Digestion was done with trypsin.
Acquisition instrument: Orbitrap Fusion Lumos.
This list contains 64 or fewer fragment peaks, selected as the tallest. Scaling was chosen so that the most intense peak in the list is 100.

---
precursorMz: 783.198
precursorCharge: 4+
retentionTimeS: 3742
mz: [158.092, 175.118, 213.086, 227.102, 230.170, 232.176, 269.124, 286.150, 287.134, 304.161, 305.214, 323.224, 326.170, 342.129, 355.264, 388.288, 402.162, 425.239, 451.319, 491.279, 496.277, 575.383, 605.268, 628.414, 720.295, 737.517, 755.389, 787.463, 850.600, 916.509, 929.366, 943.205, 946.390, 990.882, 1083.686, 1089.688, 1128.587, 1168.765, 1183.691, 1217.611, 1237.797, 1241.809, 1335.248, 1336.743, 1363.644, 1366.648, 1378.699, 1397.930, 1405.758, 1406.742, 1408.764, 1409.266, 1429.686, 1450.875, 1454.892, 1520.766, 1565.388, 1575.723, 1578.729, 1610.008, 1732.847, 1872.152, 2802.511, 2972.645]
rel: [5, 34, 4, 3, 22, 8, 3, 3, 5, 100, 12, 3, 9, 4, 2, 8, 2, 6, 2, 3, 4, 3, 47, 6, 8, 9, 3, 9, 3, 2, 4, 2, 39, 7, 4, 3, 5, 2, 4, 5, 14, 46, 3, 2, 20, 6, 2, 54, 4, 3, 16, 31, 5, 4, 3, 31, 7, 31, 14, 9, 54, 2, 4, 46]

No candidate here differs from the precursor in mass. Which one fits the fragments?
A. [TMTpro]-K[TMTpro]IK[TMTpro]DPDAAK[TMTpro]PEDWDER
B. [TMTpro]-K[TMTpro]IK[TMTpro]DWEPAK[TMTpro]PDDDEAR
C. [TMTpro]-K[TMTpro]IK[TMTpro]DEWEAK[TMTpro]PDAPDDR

Candidate A. Totals of matched b and y ions: 12 for A, 5 for B and 6 for C.

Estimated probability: 99%
Labelled peaks: 158.092 y1-17, 175.118 y1, 213.086 int(DP), 227.102 int(PE), 286.150 y2-18, 287.134 y2-17, 304.161 y2, 305.214 cleaved tag, 342.129 int(PED), 402.162 y3-17, 575.383 int(AAK[TMTpro]), 605.268 y4, 720.295 y5, 737.517 b1, 787.463 int(PDAAK[TMTpro]), 850.600 b2, 929.366 y7-17, 946.390 y7, 1083.686 b9-18(2+), 1378.699 y8, 1397.930 b4, 1520.766 y10, 1565.388 precursor(2+), 1610.008 b6, 1732.847 y12